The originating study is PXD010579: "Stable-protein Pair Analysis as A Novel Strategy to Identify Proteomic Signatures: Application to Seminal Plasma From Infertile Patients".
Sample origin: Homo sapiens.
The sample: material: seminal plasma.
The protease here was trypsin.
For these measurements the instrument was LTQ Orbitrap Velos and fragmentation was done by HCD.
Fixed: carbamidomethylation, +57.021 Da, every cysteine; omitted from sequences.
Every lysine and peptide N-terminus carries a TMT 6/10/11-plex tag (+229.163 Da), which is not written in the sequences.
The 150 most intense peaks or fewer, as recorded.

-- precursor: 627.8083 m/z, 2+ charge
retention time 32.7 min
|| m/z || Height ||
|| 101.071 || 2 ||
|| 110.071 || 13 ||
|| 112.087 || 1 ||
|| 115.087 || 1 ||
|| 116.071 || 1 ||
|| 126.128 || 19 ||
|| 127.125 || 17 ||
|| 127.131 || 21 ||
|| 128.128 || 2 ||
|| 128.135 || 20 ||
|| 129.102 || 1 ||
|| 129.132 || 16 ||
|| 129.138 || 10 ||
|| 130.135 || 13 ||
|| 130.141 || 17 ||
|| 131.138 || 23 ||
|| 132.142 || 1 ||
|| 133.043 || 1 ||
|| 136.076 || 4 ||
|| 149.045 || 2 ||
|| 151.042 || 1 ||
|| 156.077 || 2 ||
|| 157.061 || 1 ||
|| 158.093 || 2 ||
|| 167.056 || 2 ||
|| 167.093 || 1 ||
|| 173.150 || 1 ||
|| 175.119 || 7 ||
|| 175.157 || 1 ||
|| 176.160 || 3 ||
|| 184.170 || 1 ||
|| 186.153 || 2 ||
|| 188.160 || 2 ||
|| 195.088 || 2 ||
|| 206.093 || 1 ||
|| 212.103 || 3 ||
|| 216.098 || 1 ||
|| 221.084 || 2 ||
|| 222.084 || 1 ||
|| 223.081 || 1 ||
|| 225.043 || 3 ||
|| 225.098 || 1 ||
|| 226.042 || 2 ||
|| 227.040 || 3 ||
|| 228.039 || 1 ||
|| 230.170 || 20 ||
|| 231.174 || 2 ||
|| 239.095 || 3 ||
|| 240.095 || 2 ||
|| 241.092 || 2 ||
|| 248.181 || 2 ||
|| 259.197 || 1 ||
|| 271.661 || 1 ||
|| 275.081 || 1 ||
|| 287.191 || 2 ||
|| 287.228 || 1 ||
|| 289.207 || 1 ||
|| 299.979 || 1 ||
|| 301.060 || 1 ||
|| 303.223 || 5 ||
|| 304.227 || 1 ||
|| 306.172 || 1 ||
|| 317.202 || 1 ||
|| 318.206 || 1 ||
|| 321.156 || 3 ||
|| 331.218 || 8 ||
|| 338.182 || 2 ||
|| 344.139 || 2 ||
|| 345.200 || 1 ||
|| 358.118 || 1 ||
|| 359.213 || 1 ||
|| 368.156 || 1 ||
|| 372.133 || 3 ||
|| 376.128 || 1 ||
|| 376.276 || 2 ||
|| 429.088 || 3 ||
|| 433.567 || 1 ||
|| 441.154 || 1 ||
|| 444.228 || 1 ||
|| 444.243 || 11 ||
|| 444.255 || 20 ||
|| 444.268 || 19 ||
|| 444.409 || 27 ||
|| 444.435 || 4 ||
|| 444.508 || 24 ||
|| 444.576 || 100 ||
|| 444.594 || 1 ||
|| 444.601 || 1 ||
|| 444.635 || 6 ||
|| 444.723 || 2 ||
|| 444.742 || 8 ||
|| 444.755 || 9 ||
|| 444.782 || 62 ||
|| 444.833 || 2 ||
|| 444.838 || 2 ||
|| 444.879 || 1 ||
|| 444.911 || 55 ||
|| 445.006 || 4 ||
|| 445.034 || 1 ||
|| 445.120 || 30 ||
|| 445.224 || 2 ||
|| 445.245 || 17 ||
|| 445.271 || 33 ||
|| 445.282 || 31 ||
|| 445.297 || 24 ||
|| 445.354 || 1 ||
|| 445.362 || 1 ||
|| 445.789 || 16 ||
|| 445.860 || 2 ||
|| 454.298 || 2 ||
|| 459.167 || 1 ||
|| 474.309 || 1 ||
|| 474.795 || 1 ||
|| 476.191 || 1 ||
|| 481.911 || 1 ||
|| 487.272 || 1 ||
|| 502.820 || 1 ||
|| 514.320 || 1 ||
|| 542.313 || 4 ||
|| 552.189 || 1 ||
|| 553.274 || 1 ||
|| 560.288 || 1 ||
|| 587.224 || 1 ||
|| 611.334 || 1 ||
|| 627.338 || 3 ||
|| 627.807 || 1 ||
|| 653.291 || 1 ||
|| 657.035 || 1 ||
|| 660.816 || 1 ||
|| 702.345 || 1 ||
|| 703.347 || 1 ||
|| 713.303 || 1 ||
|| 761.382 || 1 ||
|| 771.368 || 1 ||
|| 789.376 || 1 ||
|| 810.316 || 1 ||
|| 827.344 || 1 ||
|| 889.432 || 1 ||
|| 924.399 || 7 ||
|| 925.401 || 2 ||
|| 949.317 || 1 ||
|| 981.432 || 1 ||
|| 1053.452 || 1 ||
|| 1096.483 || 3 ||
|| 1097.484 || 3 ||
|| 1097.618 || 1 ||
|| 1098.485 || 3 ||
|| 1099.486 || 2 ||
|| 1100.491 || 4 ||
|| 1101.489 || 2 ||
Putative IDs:
1) TPNCSQYR (prob. 0.90)
Mods: only the fixed ones; Calculated mass: 1253.6026 Da; Cleavages seen: 7 of 7; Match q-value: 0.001; Protein match: Serine protease inhibitor Kazal-type 2 (SPINK2, P20155); Organism: Homo sapiens; Observed mass: 1253.602 Da
Explained peaks:
ion	m/z
immonium Q	101.071
immonium R-NH3	112.087
tag reporter	126.128
tag reporter	127.125
tag reporter	127.131
tag reporter	128.128
tag reporter	128.135
tag reporter	129.132
tag reporter	129.138
tag reporter	130.135
tag reporter	130.141
tag reporter	131.138
tag reporter iso1	132.142
immonium C(cam)	133.043
immonium Y	136.076
y1-NH3	158.093
y1	175.119
whole tag	230.170
whole tag iso1	231.174
a1	303.223
a1 iso1	304.227
y2-NH3	321.156
b1	331.218
y2	338.182
a3	514.320
b3	542.313
y4	553.274
precursor++	627.807
b4	702.345
b4 iso1	703.347
y5	713.303
a5	761.382
b5-H2O	771.368
b5	789.376
y6-NH3	810.316
y6	827.344
y7	924.399
y7 iso1	925.401